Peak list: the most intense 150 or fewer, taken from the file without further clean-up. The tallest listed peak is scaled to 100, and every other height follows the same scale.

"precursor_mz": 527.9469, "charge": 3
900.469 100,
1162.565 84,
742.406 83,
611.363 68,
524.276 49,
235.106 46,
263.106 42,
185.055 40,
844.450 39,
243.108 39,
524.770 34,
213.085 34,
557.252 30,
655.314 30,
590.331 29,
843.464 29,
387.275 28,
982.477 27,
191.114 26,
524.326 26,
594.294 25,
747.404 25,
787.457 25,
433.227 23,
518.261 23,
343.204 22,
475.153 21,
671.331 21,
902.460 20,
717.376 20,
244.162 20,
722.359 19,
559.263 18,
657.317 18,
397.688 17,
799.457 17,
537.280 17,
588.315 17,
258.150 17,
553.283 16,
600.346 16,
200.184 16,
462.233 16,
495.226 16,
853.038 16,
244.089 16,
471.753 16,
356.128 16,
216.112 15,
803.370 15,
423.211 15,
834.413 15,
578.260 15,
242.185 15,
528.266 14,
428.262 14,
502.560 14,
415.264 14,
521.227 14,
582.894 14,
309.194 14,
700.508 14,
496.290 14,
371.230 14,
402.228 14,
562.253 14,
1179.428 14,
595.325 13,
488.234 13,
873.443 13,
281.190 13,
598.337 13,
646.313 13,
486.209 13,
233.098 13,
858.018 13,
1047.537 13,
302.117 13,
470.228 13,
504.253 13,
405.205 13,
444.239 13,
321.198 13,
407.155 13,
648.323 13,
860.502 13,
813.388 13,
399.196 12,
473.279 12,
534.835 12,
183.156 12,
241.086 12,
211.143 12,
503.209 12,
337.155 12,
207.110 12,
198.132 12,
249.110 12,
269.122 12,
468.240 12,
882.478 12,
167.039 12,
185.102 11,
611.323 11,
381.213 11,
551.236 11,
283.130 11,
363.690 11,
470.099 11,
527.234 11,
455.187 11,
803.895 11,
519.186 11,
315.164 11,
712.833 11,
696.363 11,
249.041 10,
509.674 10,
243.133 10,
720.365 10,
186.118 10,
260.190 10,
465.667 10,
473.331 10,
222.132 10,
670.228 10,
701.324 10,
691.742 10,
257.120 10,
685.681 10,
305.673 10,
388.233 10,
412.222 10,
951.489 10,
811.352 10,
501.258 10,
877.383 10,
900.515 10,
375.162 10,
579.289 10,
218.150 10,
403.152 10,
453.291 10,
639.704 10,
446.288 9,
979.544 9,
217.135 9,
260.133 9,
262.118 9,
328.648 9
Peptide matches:
  DPPANVQLFQEVPK [good]
Mods: none | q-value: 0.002 | Protein match: Xanthine dehydrogenase/oxidase (Xdh, P22985) | Species: Rattus norvegicus | Precursor neutral mass: 1580.819 Da
Fragment ions: 213.085 b_2+, 244.162 y_2+, 495.226 b_5+, 594.294 b_6+, 600.346 y_5+, 722.359 b_7+, 747.404 y_6+, 843.464 y_7-NH3+, 860.502 y_7+

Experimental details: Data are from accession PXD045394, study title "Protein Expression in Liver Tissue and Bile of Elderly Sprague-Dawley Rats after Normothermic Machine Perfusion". Species sampled: Rattus norvegicus. Conditions of this sample: strain: Sprague-Dawley; material: liver tissue. The proteins had been digested by trypsin. Spectra were acquired on impact II.